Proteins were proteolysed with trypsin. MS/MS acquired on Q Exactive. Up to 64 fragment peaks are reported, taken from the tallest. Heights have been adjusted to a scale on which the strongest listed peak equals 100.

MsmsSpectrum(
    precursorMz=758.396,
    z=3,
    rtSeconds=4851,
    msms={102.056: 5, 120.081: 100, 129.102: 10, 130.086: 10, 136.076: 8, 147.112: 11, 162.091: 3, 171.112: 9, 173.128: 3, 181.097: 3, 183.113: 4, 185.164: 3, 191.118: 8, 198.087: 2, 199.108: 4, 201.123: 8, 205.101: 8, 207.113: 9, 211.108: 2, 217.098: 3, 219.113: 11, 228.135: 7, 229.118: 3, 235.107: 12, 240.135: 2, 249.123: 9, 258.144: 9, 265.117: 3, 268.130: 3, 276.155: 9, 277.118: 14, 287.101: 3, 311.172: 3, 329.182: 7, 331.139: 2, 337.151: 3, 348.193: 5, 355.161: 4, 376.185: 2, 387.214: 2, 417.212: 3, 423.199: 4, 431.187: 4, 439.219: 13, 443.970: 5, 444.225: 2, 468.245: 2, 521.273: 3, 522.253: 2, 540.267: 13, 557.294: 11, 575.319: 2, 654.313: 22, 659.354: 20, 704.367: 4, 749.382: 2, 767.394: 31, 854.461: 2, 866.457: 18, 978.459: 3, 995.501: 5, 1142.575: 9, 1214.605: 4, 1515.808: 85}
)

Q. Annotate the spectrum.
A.
y1+ 147.11
y2+ 276.16
y3+ 439.22
y4+ 540.27
y5+ 654.31
y6+ 767.39
y7+ 866.46
y8+ 995.50
y9+ 1142.58
b2+ 235.11
b3+ 348.19
b5+ 575.32
y1-H2O+ 129.10
y1-NH3+ 130.09
y2-H2O+ 258.14
y3-H2O++ 211.11
y4-H2O+ 522.25
y6-H2O+ 749.38
b2-H2O+ 217.10
a2+ 207.11
internal PT-CO 171.11
internal SI-CO 173.13
internal PT-H2O 181.10
internal SI-H2O 183.11
internal AF-CO 191.12
internal PT 199.11
internal SI 201.12
internal AF 219.11
internal IN 228.14
internal EV 229.12
internal FE-CO 249.12
internal TY 265.12
internal FE 277.12
internal LNT-H2O 311.17
internal LNT 329.18
internal FEV 376.19
internal PTSSLA 557.29
immonium E 102.06
immonium F 120.08
immonium Y 136.08

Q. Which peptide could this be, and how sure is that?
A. FSIINPTSSLAFEVLNTYEK (prob. 0.99)

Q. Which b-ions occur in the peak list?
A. b2, b3 and b5.

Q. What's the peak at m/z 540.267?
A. m/z 540.267 is due to y4+, that is, the last 4 residues (TYEK), charge 1+.

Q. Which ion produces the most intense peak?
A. m/z 120.081: immonium F, the immonium ion of phenylalanine.

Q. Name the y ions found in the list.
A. y1, y2, y3, y4, y5, y6, y7, y8 and y9.